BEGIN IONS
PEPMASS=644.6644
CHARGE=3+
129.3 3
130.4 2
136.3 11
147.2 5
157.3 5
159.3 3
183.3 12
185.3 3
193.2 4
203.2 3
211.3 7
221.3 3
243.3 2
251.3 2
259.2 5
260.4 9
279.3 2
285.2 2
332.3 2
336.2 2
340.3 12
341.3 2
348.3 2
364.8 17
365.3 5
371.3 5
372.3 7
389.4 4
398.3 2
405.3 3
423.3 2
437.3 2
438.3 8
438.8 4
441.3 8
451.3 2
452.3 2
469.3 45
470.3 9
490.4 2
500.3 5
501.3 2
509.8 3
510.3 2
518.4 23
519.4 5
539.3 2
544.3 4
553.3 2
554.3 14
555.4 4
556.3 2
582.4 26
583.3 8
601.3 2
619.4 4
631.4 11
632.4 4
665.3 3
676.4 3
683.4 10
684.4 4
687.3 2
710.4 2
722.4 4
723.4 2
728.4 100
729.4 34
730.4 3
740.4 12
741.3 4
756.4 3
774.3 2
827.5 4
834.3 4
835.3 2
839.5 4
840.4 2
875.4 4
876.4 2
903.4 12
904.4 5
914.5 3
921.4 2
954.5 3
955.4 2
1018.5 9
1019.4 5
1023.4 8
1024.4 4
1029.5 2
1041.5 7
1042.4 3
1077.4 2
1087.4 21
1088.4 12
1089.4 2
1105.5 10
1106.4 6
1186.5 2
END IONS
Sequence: ALM[+15.9949]HLTGYDSVPIEEIK (secure)
Elemental formula: C86H138N20O28S; Theoretical neutral mass: 1930.9710 Da; Precursor error: +0.2 ppm; Share of listed intensity explained: 63%; Backbone bonds with an ion: 13 of 16; Species: Trichodesmium erythraeum
Fragment annotation: y1 147.2; y3 389.4; y4 518.4; y5 631.4; y6 728.4; y6²⁺ 364.8; y7 827.5; y8 914.5; b2 185.3; b4 469.3; b5 582.4; b6 683.4; b7 740.4; b8 903.4; b9 1018.5; b9²⁺ 509.8; b10 1105.5; b10²⁺ 553.3; y4-H2O 500.3; b6-H2O 665.3; b7-H2O 722.4; a4 441.3; a5 554.3; immonium Y 136.3; b4 M+1 470.3; y4-H2O M+1 501.3; y4 M+1 519.4; b5 M+1 583.3; y5 M+1 632.4; b6 M+1 684.4; b7-H2O M+1 723.4; y6 M+1 729.4; b7 M+1 741.3; b8 M+1 904.4; b9 M+1 1019.4; b10 M+1 1106.4

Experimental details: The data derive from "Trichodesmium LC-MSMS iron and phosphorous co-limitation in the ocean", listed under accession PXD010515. organism=Trichodesmium erythraeum IMS101. Conditions of this sample: strain: IMS101. Peptides were generated by digestion with trypsin. For these measurements the instrument was Orbitrap Fusion. MS2 resolution: low (0.5 m/z tolerance).